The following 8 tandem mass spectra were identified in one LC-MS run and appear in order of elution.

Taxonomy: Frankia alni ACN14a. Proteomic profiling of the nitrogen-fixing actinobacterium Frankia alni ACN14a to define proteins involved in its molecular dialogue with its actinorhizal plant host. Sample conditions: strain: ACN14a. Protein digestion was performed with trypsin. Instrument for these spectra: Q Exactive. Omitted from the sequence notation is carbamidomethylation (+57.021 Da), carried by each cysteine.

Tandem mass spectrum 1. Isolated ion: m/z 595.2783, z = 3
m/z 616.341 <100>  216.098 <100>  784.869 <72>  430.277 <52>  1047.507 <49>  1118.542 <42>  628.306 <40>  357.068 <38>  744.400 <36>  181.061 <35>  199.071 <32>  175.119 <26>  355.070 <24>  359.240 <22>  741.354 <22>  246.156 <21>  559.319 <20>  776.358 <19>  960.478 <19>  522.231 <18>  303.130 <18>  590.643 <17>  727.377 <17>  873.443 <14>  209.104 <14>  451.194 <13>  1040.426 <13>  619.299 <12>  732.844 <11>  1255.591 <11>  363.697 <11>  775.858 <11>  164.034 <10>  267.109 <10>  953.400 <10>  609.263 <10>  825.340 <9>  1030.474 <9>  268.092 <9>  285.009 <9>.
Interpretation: SQSPEHASSEQGEALAR
Match probability: 0.99
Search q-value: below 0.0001; From protein: Transcription termination/antitermination protein NusG (nusG, Q0RRT7); Protein positions: 2-18
Marked peaks: 175.119 is y1, 199.071 is b2-NH3, 209.104 is int. HA, 216.098 is b2, 246.156 is y2, 267.109 is int. EH, 303.130 is b3, 359.240 is y3, 363.697 is y7-H2O^2, 430.277 is y4, 451.194 is int. SPEH, 522.231 is int. PEHAS, 559.319 is y5, 609.263 is int. PEHASS, 616.341 is y6, 619.299 is y12-H2O^2, 628.306 is y12^2, 727.377 is y7-NH3, 732.844 is y14-NH3^2, 741.354 is y14^2, 744.400 is y7, 775.858 is y15-H2O^2, 776.358 is y15-NH3^2, 784.869 is y15^2, 873.443 is y8, 960.478 is y9, 1030.474 is y10-NH3, 1040.426 is b10, 1047.507 is y10, 1118.542 is y11, 1255.591 is y12

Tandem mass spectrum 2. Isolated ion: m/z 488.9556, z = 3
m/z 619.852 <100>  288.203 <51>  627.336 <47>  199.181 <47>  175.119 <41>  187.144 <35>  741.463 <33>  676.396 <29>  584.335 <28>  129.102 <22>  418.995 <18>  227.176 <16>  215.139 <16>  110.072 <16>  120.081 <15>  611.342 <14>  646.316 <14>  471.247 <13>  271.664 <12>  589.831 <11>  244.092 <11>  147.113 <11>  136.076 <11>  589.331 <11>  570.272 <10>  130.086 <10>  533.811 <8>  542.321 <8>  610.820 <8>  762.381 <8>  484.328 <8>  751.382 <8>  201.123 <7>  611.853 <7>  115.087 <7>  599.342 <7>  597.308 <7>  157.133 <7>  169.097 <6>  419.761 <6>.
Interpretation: RAGWVGPPLKDIR
Match probability: 0.90
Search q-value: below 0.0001; From protein: Fatty acid synthase (Acyl-CoA synthase) (FRAAL4918, Q0RG30); Protein positions: 301-313
Marked peaks: 175.119 is y1, 288.203 is y2, 419.761 is y7^2, 471.247 is b4, 589.331 is b11^2, 589.831 is b11^2 M+1, 599.342 is a6, 627.336 is b6, 741.463 is y6

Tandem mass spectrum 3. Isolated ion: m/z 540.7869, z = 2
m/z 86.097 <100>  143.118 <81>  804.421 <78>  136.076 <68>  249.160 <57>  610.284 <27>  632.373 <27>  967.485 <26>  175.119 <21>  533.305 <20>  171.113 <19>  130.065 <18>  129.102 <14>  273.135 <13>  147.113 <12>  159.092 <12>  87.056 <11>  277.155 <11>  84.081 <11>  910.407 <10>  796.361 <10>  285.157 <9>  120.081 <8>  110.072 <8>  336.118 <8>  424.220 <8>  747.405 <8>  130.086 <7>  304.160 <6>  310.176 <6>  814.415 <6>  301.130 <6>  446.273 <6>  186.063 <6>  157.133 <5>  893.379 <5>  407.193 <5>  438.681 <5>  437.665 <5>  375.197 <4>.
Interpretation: IYGDVSGLTR
Match probability: 0.99
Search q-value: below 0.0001; From protein: Acetoacetate decarboxylase (FRAAL3130, Q0RL31); Protein positions: 119-128
Marked peaks: 86.097 is imm L/I, 136.076 is imm Y, 175.119 is y1, 249.160 is a2, 277.155 is b2, 336.118 is int. YGD, 446.273 is y4, 533.305 is y5, 632.373 is y6, 747.405 is y7, 804.421 is y8, 967.485 is y9
Probably co-isolated: GINWADNYK, 2+, precursor 540.76. Ions: 147.113 is y1, 171.113 is b2, 285.157 is b3, 310.176 is y2, 424.220 is y3, 610.284 is y5, 796.361 is y6, 910.407 is y7

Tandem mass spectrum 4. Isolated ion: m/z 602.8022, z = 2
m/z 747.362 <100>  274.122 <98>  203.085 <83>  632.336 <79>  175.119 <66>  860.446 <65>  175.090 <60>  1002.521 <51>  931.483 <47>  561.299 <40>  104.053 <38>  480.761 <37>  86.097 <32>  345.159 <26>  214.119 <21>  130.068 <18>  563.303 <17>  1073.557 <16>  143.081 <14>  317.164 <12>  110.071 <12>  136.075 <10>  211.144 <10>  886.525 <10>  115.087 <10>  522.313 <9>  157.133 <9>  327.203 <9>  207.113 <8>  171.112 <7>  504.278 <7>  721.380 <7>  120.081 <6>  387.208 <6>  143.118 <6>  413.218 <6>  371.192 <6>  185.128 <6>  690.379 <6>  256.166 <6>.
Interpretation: MAAALDAGTLDR
Match probability: 0.99
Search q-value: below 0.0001; From protein: Phosphoenolpyruvate carboxylase (argE, Q0RT35); Protein positions: 167-178
Marked peaks: 86.097 is imm L/I, 104.053 is imm M, 115.087 is int. AA-CO, 143.081 is int. AA, 157.133 is int. AL-CO, 175.090 is a2, 175.119 is y1, 185.128 is int. AL, 203.085 is b2, 214.119 is int. AAA, 256.166 is int. AAL, 274.122 is b3, 317.164 is a4, 327.203 is int. AAAL, 345.159 is b4, 371.192 is int. AALD, 504.278 is y4, 561.299 is y5, 632.336 is y6, 747.362 is y7, 860.446 is y8, 931.483 is y9, 1002.521 is y10, 1073.557 is y11

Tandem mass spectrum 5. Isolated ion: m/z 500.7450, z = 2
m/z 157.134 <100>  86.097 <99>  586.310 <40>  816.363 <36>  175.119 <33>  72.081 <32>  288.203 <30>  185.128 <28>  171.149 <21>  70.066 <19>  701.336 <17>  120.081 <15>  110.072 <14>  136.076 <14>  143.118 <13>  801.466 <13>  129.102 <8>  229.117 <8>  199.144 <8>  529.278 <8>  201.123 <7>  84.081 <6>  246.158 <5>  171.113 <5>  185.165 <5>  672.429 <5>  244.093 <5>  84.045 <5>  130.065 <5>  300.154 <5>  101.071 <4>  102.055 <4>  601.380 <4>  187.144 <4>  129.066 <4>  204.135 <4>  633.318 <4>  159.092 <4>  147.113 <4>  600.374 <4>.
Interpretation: ALDDGPWAR
Match probability: 0.99
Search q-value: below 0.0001; From protein: Aldehyde dehydrogenase (FRAAL5273, Q0RF45); Protein positions: 74-82
Marked peaks: 70.066 is imm P, 86.097 is imm L/I, 157.134 is a2, 159.092 is imm W, 175.119 is y1, 185.128 is b2, 201.123 is int. LD-CO, 229.117 is int. LD, 246.158 is y2, 300.154 is b3, 586.310 is y5, 701.336 is y6, 816.363 is y7

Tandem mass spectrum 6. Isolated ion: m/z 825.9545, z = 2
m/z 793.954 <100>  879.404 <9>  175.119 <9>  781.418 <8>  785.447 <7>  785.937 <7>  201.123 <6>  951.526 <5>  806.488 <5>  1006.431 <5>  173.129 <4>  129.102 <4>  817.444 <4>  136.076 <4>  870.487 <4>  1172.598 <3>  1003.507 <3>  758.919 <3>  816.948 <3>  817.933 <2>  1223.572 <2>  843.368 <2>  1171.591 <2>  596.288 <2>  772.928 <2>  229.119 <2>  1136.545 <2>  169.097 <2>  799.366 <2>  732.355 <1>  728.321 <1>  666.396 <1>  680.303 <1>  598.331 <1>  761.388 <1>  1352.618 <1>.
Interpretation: RGLPLEDVAPPAM(ox)LR
Match probability: 0.90
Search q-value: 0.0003; From protein: Small ribosomal subunit protein uS5 (rpsE, Q0RRQ4); Protein positions: 180-194
Marked peaks: 175.119 is y1, 666.396 is b6, 781.418 is b7, 793.954 is parent-CH4SO^2, 806.488 is y8-CH4SO, 816.948 is parent-H2O^2, 817.444 is parent-NH3^2, 870.487 is y8, 951.526 is b9

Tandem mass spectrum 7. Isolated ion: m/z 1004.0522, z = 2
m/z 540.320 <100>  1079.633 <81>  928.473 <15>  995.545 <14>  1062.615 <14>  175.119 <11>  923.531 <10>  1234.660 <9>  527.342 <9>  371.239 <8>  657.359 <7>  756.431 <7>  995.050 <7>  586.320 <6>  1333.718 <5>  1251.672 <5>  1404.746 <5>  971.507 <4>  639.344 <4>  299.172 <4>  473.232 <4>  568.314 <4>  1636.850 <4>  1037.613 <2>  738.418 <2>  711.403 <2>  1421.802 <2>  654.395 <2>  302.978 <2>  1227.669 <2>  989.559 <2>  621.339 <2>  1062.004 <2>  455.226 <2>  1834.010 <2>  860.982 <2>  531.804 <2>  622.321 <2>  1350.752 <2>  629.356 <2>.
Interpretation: SSLGQLAVGDPVNLERPVR
Match probability: 0.90
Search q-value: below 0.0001; From protein: Riboflavin synthase (ribC, Q0RF93); Protein positions: 100-118
Marked peaks: 175.119 is y1, 299.172 is int. LGQ, 371.239 is y3, 455.226 is b5-H2O, 473.232 is b5, 527.342 is y4, 531.804 is y9-NH3^2, 540.320 is y9^2, 568.314 is b6-H2O, 586.320 is b6, 639.344 is b7-H2O, 657.359 is b7, 711.403 is y13^2, 738.418 is b8-H2O, 756.431 is b8, 928.473 is b10, 995.050 is parent-H2O^2, 995.545 is parent-NH3^2, 1062.615 is y9-NH3, 1079.633 is y9, 1234.660 is y11-NH3, 1251.672 is y11, 1333.718 is b14-H2O, 1350.752 is y12, 1404.746 is y13-NH3, 1421.802 is y13, 1636.850 is b16

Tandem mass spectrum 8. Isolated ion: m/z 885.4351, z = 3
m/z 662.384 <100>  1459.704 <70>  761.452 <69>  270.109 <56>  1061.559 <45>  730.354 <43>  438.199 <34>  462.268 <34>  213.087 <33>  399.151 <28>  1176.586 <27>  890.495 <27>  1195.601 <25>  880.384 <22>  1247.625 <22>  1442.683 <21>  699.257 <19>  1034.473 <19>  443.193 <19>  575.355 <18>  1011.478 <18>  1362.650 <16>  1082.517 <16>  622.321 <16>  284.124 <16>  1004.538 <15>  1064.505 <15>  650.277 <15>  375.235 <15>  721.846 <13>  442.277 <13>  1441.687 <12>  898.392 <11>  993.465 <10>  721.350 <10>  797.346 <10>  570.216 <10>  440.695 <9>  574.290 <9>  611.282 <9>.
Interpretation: LAPGDPAPDFTLPDADGNEVSLSSLR
Match probability: 0.99
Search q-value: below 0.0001; From protein: thioredoxin-dependent peroxiredoxin (FRAAL1523, Q0RQJ5); Protein positions: 10-35
Marked peaks: 213.087 is int. DP, 270.109 is int. PGD, 284.124 is int. DPA, 375.235 is y3, 399.151 is int. PDAD, 438.199 is int. PGDPA, 462.268 is y4, 570.216 is int. PDADGN, 574.290 is int. PDFTL, 575.355 is y5, 622.321 is b7, 662.384 is y6, 721.350 is y14-H2O^2, 721.846 is y14-NH3^2, 730.354 is y14^2, 761.452 is y7, 890.495 is y8, 1004.538 is y9, 1061.559 is y10, 1064.505 is b11-H2O, 1082.517 is b11, 1176.586 is y11, 1195.601 is b12, 1247.625 is y12, 1362.650 is y13, 1441.687 is y14-H2O, 1442.683 is y14-NH3, 1459.704 is y14